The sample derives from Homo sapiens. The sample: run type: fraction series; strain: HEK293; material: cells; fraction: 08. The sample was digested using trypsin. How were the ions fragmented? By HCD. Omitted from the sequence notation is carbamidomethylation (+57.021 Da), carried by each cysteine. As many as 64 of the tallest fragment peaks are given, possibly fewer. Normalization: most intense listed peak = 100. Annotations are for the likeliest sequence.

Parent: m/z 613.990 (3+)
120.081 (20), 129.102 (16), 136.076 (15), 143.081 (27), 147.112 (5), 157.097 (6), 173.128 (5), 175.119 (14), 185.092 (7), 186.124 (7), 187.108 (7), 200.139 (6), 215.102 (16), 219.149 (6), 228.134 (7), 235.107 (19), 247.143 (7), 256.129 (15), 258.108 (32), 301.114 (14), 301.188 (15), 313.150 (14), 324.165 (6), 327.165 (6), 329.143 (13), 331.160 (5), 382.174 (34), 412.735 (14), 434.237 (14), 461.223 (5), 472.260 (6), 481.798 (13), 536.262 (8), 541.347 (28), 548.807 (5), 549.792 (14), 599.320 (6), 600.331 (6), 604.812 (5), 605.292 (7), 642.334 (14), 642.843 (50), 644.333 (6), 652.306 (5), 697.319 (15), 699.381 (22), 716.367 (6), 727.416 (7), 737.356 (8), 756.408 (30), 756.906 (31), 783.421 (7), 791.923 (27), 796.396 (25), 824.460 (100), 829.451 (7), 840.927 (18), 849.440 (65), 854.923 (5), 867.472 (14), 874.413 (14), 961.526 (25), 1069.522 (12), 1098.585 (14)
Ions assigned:
- y1 +R, 175.119
- y5, 541.347
- y7 +GE, 727.416
- y8 +P, 824.460
- y8^2, 412.735
- y9 +H, 961.526
- y10 +H, 1098.585
- y10^2, 549.792
- y11^2 +V, 599.320
- y12^2 +S, 642.843
- y13^2 +I, 699.381
- y14^2 +N, 756.408
- y15^2 +A, 791.923
- y16^2 +D, 849.440
- b1 +[Carbamyl]-V, 143.081
- b2 +D, 258.108
- b3 +A, 329.143
- y9-H2O^2, 472.260
- y15-NH3^2, 783.421
- y16-NH3^2, 840.927
- int(GV-CO), 129.102
- int(GV), 157.097
- int(SV), 187.108
- int(NI-CO), 200.139
- int(NI), 228.134
- int(DAN), 301.114
- int(SVH), 324.165
- int(SVHH), 461.223
- y14^2 isotope, 756.906
Candidate: [Carbamyl]-VDANISVHHPGEPLGVR
Certainty: 0.99
Theoretical neutral mass: 1838.9387 Da | Matched intensity: 62% | Cleavages seen: 12 of 16 | Source protein: Glutamyl-tRNA(Gln) amidotransferase subunit B, mitochondrial (GATB, O75879) | Residues: 260-276 | Protein's organism: Homo sapiens | Observed mass: 1838.948 Da